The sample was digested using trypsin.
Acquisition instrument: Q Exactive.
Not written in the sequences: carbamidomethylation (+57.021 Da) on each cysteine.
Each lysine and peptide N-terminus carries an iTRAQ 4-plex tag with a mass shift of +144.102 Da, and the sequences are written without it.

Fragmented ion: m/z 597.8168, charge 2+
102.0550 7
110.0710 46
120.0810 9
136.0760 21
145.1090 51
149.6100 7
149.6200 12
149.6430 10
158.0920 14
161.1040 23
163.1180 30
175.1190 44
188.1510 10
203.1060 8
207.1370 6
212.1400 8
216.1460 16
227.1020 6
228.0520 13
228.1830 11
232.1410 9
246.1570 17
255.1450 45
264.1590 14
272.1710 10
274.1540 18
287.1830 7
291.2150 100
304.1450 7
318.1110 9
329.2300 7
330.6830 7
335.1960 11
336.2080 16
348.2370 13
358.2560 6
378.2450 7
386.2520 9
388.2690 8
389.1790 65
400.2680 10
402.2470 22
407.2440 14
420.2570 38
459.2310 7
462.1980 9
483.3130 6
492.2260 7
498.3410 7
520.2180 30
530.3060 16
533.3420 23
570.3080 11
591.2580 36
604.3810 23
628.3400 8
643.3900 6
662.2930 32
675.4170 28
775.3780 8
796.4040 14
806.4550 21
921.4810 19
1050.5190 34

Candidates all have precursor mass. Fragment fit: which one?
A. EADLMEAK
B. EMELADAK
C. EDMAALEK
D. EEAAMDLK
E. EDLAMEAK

C
Matches (b and y ions) = 3 for A, 3 for B, 13 for C, 3 for D and 5 for E.

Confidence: 99%
Assignments: imm(E) (102.0550), tag ion (145.1090), a1 (246.1570), b1 (274.1540), y1 (291.2150), int. DMA (318.1110), b2 (389.1790), y2-H2O (402.2470), y2 (420.2570), a3 (492.2260), b3 (520.2180), y3 (533.3420), b4 (591.2580), y4 (604.3810), b5 (662.2930), y5 (675.4170), b6 (775.3780), y6 (806.4550), y7 (921.4810)